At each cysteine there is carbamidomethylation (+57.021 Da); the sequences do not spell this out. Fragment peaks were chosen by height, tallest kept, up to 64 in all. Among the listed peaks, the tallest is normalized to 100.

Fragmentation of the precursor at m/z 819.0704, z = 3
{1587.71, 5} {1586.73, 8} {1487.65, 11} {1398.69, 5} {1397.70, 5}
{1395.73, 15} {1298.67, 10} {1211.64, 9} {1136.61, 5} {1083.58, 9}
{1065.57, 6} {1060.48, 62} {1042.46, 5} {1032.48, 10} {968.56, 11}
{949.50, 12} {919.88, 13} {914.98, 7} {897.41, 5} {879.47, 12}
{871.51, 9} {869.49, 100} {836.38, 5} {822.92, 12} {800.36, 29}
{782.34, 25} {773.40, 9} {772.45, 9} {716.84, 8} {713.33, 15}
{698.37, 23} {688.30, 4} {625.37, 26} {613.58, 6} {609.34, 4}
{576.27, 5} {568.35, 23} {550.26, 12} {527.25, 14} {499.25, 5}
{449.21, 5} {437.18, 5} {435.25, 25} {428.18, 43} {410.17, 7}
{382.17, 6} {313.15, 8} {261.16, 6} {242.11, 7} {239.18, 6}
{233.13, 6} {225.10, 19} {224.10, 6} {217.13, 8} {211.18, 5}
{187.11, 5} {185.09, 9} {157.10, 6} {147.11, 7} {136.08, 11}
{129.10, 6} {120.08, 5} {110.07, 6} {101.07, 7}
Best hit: SHPDIYSPYPSGADVPFGPPLNK (99%)
Modified residues: none
Calculated mass: 2454.1856 Da
Precursor mass error: +1.5 ppm
Share of listed intensity explained: 79%
Cleavages seen: 17 of 22
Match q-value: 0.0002
Fragment ions:
  110.07 immonium H
  120.08 immonium F
  129.10 y1-H2O
  136.08 immonium Y
  147.11 y1
  157.10 int(SP-CO)
  185.09 int(SP)
  224.10 int(PSG-H2O)
  225.10 b2
  242.11 int(PSG)
  261.16 y2
  313.15 int(PSGA)
  428.18 int(PSGAD)
  435.25 y8++
  437.18 b4
  449.21 b8++
  527.25 int(PSGADV)
  550.26 b5
  568.35 y5
  576.27 int(PDIYS)
  609.34 int(PFGPPL)
  625.37 y6
  698.37 y14++
  713.33 b6
  772.45 y7
  782.34 b7-H2O
  800.36 b7
  869.49 y8
  897.41 b8
  968.56 y9
  1032.48 b20-H2O++
  1042.46 b9-H2O
  1060.48 b9
  1065.57 y10-H2O
  1083.58 y10
  1136.61 y11-H2O
  1211.64 y12
  1298.67 y13
  1395.73 y14
  1487.65 b14
  1586.73 b15

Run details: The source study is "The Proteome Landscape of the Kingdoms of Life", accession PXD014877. The sample: organism: Gallus gallus; fraction: high-pH fraction 7. The digest was prepared with trypsin. For these measurements the instrument was Q Exactive and fragmentation was done by HCD.